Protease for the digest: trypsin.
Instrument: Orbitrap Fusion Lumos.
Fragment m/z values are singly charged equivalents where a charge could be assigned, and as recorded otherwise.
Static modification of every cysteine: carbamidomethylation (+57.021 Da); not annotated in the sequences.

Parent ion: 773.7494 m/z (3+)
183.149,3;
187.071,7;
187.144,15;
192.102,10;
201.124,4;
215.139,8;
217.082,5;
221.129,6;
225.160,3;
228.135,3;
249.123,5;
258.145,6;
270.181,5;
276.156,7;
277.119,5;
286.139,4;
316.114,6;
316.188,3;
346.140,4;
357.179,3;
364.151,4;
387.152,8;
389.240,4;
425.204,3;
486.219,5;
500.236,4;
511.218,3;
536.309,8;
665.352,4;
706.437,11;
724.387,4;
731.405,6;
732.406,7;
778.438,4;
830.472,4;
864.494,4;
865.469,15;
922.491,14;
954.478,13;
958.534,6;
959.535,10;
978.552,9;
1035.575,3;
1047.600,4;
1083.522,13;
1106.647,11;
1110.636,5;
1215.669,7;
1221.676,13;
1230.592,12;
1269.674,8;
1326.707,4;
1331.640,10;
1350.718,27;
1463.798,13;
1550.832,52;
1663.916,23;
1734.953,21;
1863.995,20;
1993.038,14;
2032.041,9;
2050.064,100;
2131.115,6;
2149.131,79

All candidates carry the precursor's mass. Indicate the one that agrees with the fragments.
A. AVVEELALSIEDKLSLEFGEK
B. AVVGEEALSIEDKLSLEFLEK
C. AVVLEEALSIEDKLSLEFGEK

The answer is B. For the b and y ions, the match counts are 6 for A, 20 for B and 6 for C.

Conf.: very high
Annotated peaks:
- y2, 276.156
- y3, 389.240
- y4, 536.309
- y5, 665.352
- y6, 778.438
- y7, 865.469
- y8, 978.552
- y9, 1106.647
- y10, 1221.676
- y11, 1350.718
- y12, 1463.798
- y12++, 732.406
- y13, 1550.832
- y14, 1663.916
- y15, 1734.953
- y16, 1863.995
- y17, 1993.038
- y18, 2050.064
- y19, 2149.131
- b3, 270.181
- y2-H2O, 258.145
- y18-H2O, 2032.041
- y19-H2O, 2131.115
- int. GE, 187.071
- int. LS, 201.124
- int. EF-CO, 249.123
- int. EF, 277.119
- int. VGE, 286.139
- int. GEE, 316.114
- int. GEEA, 387.152